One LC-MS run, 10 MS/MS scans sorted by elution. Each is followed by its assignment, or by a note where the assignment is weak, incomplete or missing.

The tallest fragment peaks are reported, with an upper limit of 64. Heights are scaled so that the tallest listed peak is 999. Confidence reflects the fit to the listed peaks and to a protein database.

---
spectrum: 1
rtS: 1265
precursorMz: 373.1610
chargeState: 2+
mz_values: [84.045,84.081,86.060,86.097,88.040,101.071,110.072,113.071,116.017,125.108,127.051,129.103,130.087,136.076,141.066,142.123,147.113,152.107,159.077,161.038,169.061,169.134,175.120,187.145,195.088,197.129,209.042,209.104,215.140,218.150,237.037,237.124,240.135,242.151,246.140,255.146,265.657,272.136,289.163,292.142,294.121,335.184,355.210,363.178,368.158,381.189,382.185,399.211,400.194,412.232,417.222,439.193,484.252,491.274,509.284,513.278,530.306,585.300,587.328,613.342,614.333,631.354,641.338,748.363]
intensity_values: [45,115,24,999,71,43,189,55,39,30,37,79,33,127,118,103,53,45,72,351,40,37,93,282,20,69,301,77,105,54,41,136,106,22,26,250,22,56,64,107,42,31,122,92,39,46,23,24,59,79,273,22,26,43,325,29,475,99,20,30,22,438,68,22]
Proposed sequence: SC[+45.9877]PGHAK
Posterior probability: 0.85
Other contenders: none
What each peak is: 84.081 imm. K-NH3, 110.072 imm. H, 129.103 y1-H2O, 130.087 y1-NH3, 147.113 y1, 209.042 a2, 218.150 y2, 237.037 b2, 255.146 y5²⁺, 292.142 int PGH, 355.210 y3, 363.178 int PGHA, 412.232 y4, 509.284 y5

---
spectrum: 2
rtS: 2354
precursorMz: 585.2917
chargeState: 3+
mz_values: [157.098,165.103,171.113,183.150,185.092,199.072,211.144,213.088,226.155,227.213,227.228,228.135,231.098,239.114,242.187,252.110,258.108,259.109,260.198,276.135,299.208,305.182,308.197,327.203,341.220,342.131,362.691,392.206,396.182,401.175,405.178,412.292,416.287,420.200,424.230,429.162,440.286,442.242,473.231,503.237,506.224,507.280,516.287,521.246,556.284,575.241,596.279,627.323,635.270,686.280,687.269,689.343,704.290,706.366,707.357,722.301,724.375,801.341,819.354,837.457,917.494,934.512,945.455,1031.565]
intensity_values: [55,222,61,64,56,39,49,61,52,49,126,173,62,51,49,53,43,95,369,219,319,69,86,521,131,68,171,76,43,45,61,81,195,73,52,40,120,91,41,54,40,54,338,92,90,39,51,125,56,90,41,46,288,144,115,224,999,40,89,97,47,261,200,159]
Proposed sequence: FQETESPPLPANHTGK with an M+1 precursor
Posterior probability: 0.99
Other contenders: none
What each peak is: 157.098 int SP-CO, 183.150 int PL-CO, 185.092 int SP, 211.144 int PL, 213.088 int ET-H2O, 231.098 int ET, 239.114 int HT, 252.110 int NH, 258.108 int QE, 259.109 b2-NH3, 276.135 b2, 305.182 y3, 308.197 int PPL, 362.691 y7²⁺, 405.178 b3, 420.200 int PANH, 424.230 y4-H2O, 442.242 y4, 506.224 b4, 507.280 y10-H2O²⁺, 516.287 y10²⁺, 521.246 int PANHT, 556.284 y5, 627.323 y6, 635.270 b5, 704.290 b6-H2O, 706.366 y7-H2O, 722.301 b6, 724.375 y7, 801.341 b7-H2O, 819.354 b7, 837.457 y8, 917.494 y9-NH3, 934.512 y9, 1031.565 y10

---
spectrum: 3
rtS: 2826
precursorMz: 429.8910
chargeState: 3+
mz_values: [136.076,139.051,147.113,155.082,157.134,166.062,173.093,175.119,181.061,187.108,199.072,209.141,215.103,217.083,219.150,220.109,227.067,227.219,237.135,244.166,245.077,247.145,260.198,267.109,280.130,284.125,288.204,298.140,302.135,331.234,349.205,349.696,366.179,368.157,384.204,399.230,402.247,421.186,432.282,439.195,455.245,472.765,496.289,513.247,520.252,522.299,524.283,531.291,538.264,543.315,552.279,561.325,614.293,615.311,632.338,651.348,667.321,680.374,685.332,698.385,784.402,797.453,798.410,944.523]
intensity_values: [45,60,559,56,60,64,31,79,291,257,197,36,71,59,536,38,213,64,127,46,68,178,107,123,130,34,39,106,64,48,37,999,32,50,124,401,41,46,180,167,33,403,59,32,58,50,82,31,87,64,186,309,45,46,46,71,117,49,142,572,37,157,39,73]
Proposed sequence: EDVFVHQ(deam)TAIK
Posterior probability: 0.99
Other contenders: none
What each peak is: 147.113 y1, 155.082 int TA-H2O, 173.093 int TA, 187.108 int DV-CO, 209.141 int VH-CO, 215.103 int DV, 217.083 a2, 219.150 int VF-CO, 227.067 b2-H2O, 237.135 int VH, 245.077 b2, 247.145 int VF, 260.198 y2, 267.109 int HQ(deam), 284.125 int Q(deam)TA-H2O, 302.135 int Q(deam)TA, 331.234 y3, 349.696 y6²⁺, 366.179 int VHQ(deam), 368.157 int HQ(deam)T, 384.204 int FVH, 399.230 y7²⁺, 432.282 y4, 439.195 int HQ(deam)TA, 472.765 y8²⁺, 513.247 int FVHQ(deam), 522.299 y9²⁺, 543.315 y5-H2O, 561.325 y5, 680.374 y6-H2O, 698.385 y6, 797.453 y7, 944.523 y8

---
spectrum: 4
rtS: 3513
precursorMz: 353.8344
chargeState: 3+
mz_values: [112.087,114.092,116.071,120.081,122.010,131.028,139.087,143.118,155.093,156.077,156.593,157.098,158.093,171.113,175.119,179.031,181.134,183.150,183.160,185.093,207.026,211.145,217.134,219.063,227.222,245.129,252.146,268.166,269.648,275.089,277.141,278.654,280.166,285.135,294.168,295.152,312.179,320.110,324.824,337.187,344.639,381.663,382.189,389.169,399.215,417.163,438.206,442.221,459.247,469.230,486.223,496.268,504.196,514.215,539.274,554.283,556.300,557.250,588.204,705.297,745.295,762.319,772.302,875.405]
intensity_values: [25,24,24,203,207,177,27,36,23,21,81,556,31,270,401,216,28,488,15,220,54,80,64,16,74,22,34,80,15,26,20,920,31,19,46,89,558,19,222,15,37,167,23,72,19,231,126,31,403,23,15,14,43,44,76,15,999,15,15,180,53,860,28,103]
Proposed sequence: SPIGC[+45.9877]PFHR
Posterior probability: 0.90
Other contenders: none
What each peak is: 112.087 imm. R-NH3, 120.081 imm. F, 143.118 int IG-CO, 156.593 y2²⁺, 157.098 a2, 158.093 y1-NH3, 171.113 int IG, 175.119 y1, 179.031 int GC[+45.9877]-CO, 183.150 int PI-CO, 185.093 b2, 207.026 int GC[+45.9877], 211.145 int PI, 217.134 int PF-CO, 245.129 int PF, 268.166 int PIG, 278.654 y4²⁺, 280.166 b3-H2O, 285.135 int FH, 294.168 y2-H2O, 295.152 y2-NH3, 312.179 y2, 320.110 int IGC[+45.9877], 324.824 y8³⁺, 337.187 b4-H2O, 344.639 y5-NH3²⁺, 381.663 y6²⁺, 382.189 int PFH, 417.163 int PIGC[+45.9877], 438.206 y7²⁺, 442.221 y3-NH3, 459.247 y3, 504.196 b5, 514.215 int PIGC[+45.9877]P, 539.274 y4-NH3, 556.300 y4, 705.297 y5, 745.295 y6-NH3, 762.319 y6, 875.405 y7

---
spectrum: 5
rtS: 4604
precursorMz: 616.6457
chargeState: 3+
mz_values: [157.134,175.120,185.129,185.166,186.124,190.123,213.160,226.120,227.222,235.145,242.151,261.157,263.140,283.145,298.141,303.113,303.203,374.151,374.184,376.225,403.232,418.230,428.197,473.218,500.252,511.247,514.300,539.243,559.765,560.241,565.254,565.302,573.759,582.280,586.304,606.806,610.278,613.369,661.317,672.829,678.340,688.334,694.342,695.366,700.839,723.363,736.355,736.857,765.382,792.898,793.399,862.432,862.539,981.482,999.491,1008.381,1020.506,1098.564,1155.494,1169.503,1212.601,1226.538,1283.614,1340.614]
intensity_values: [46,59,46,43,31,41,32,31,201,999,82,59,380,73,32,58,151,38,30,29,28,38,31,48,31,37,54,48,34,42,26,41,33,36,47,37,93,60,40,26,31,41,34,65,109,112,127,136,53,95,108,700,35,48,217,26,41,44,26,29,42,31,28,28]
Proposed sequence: YVLAGMNVHPAEFDGVK with an M+1 precursor
Posterior probability: 0.99
Other contenders: none
What each peak is: 157.134 int LA-CO, 185.129 int LA, 185.166 int VL-CO, 213.160 int VL, 235.145 a2, 242.151 int LAG, 263.140 b2, 298.141 int PAE, 303.113 int GMN, 303.203 y3, 374.151 int AGMN, 374.184 y7-H2O²⁺, 376.225 b3, 418.230 y4, 500.252 y9²⁺, 560.241 int PAEFD, 565.302 y5, 606.806 y11²⁺, 694.342 y6, 700.839 y13²⁺, 736.355 y14²⁺, 736.857 y14²⁺+i, 765.382 y7, 792.898 y15²⁺, 793.399 y15²⁺+i, 862.432 y8, 981.482 y9-H2O, 999.491 y9, 1098.564 y10, 1212.601 y11

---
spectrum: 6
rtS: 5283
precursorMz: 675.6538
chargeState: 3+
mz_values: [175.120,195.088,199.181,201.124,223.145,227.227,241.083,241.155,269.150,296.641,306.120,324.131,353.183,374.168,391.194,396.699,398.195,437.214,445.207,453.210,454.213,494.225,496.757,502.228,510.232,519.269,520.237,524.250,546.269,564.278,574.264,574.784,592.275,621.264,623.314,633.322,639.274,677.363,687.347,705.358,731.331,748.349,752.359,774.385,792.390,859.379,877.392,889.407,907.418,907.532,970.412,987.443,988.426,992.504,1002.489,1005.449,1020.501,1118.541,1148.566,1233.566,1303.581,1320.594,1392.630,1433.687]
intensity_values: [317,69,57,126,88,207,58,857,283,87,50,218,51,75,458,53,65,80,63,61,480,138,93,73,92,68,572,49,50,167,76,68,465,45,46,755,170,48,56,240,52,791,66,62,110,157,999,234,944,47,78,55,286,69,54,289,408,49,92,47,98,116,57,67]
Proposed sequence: (+26)-ELEGHISDLQEDLESER
Posterior probability: 0.75
Other contenders: none
What each peak is: 175.120 y1, 195.088 int GH, 201.124 int IS, 241.155 a2, 269.150 b2, 296.641 b5²⁺, 306.120 int EGH-H2O, 324.131 int EGH, 353.183 b6²⁺, 374.168 y3-NH3, 391.194 y3, 396.699 b7²⁺, 398.195 b3, 437.214 int LEGH, 445.207 b8-H2O²⁺, 453.210 int HISD, 454.213 b8²⁺, 494.225 y8-H2O²⁺, 502.228 y4-H2O, 520.237 y4, 564.278 a5, 574.264 b5-H2O, 574.784 b10²⁺, 592.275 b5, 633.322 y5, 677.363 a6, 687.347 b6-H2O, 705.358 b6, 748.349 y6, 774.385 b7-H2O, 792.390 b7, 859.379 y7-H2O, 877.392 y7, 889.407 b8-H2O, 907.418 b8, 987.443 y8-H2O, 988.426 y8-NH3, 992.504 a9, 1002.489 b9-H2O, 1005.449 y8, 1020.501 b9, 1118.541 y9, 1148.566 b10, 1233.566 y10, 1320.594 y11, 1392.630 b12, 1433.687 y12

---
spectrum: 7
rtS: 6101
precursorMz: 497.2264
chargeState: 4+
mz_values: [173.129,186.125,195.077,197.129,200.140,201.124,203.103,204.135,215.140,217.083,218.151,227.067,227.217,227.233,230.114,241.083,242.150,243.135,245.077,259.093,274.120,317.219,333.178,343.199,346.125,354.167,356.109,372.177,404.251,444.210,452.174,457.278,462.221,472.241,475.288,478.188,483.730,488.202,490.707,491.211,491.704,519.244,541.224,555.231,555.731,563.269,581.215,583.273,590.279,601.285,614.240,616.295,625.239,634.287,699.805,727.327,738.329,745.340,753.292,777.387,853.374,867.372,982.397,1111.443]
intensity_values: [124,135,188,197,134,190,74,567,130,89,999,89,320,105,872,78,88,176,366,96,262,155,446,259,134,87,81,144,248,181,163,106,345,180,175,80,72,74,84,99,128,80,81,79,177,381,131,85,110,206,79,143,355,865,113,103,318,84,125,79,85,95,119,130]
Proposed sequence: TQLEELEDELQATEDAK and an aluminium ion in place of three protons (+23.958 Da), position not fixed by the fragments
Posterior probability: 0.90
Other contenders: none
What each peak is: 200.140 y2-H2O, 201.124 y2-NH3, 215.140 int LE-CO, 217.083 int ED-CO, 218.151 y2, 227.067 int ED-H2O, 230.114 b2, 242.150 int QL, 243.135 int LE, 245.077 int ED, 333.178 y3, 343.199 b3, 346.125 int TED, 444.210 y4-H2O, 462.221 y4, 472.241 b4, 563.269 y5, 616.295 y6-H2O, 625.239 b5, 738.329 b6, 745.340 y7-NH3, 867.372 b7, 982.397 b8, 1111.443 b9

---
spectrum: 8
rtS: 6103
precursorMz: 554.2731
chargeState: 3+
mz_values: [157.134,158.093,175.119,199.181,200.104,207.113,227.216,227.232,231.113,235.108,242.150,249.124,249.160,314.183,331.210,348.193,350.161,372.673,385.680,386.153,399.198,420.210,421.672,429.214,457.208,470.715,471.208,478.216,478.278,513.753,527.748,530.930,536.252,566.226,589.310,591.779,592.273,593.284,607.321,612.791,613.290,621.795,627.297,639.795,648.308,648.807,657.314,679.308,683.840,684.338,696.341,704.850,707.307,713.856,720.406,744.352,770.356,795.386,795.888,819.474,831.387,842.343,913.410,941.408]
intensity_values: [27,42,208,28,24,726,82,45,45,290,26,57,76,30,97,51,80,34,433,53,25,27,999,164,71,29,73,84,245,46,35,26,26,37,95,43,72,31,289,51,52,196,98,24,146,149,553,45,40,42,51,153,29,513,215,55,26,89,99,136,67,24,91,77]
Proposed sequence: AYLAGAAADVIEFGVR + a calcium ion in place of two protons (+37.947 Da) (site open)
Posterior probability: 0.90
Other contenders: none
What each peak is: 158.093 y1-NH3, 175.119 y1, 200.104 int AGA, 207.113 a2, 235.108 b2, 242.150 int LAG, 314.183 y3-NH3, 331.210 y3, 348.193 b3, 478.216 y8-NH3²⁺, 478.278 y4, 589.310 y5-H2O, 593.284 y11²⁺, 607.321 y5, 612.791 y12-H2O²⁺, 613.290 y12-H2O²⁺+i, 621.795 y12²⁺, 648.308 y13-H2O²⁺, 648.807 y13-H2O²⁺+i, 657.314 y13²⁺, 704.850 y14-H2O²⁺, 713.856 y14²⁺, 720.406 y6, 795.386 y15²⁺, 795.888 y15²⁺+i, 819.474 y7, 842.343 b9, 913.410 a10, 941.408 b10

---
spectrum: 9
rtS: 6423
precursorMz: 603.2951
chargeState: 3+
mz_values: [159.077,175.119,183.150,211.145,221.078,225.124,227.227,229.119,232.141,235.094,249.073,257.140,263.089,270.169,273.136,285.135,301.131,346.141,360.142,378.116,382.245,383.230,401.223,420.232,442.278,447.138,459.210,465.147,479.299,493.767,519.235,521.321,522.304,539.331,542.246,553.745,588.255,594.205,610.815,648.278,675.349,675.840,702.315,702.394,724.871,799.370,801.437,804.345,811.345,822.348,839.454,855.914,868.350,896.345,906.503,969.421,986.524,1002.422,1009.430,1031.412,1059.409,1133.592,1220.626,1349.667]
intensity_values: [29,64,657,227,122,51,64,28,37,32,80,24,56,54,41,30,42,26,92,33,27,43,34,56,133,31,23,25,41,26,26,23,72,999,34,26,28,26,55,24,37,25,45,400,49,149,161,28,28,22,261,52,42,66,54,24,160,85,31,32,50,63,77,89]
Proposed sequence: PLC[+45.9877]VESFFHYPPLGR
Posterior probability: 0.90
Other contenders: none
What each peak is: 175.119 y1, 183.150 a2, 211.145 b2, 221.078 int C[+45.9877]V-CO, 229.119 int VE, 232.141 y2, 235.094 int LC[+45.9877]-CO, 249.073 int C[+45.9877]V, 257.140 int FH-CO, 263.089 int LC[+45.9877], 270.169 y5²⁺, 273.136 int HY-CO, 285.135 int FH, 301.131 int HY, 360.142 b3, 378.116 int C[+45.9877]VE, 420.232 y7²⁺, 442.278 y4, 459.210 b4, 465.147 int C[+45.9877]VES, 493.767 y8²⁺, 519.235 int SFFH, 522.304 y5-NH3, 539.331 y5, 553.745 b9²⁺, 588.255 b5, 610.815 y10²⁺, 702.394 y6, 724.871 y12²⁺, 799.370 y13²⁺, 804.345 b7-H2O, 822.348 b7, 839.454 y7, 855.914 y14²⁺, 969.421 b8, 986.524 y8, 1133.592 y9, 1220.626 y10, 1349.667 y11

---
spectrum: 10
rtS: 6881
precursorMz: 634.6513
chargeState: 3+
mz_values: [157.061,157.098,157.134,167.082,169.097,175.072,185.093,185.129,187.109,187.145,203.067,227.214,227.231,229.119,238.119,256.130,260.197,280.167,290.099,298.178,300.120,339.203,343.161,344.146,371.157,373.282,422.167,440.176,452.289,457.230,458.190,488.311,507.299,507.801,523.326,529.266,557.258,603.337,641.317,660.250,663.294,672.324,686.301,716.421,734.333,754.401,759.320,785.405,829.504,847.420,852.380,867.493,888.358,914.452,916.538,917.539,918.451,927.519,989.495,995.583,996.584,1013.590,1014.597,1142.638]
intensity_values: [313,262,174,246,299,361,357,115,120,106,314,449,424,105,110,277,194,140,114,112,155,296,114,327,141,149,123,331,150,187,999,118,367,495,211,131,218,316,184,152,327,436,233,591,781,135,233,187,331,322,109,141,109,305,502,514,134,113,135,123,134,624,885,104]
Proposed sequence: SDPASSDVEPSLLDDLLK with an M+1 precursor
Posterior probability: 0.99
Other contenders: none
What each peak is: 175.072 a2, 187.145 y3²⁺, 203.067 b2, 238.119 int PAS-H2O, 256.130 int PAS, 260.197 y2, 280.167 int PSL-H2O, 290.099 int SSD, 298.178 int PSL, 300.120 b3, 343.161 a4, 344.146 int DVE, 371.157 b4, 373.282 y3, 440.176 b5-H2O, 457.230 int LLDD, 458.190 b5, 488.311 y4, 507.299 y9²⁺, 507.801 y9²⁺+i, 557.258 int PASSDV, 603.337 y5, 641.317 int PSLLDD, 660.250 b7, 716.421 y6, 759.320 b8, 829.504 y7, 888.358 b9, 916.538 y8, 917.539 y8+i, 995.583 y9-H2O, 996.584 y9-H2O+i, 1013.590 y9, 1014.597 y9+i, 1142.638 y10

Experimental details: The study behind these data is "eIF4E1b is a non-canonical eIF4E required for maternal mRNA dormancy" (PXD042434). Species sampled: Danio rerio. The proteins had been digested by trypsin. Fragmentation by HCD.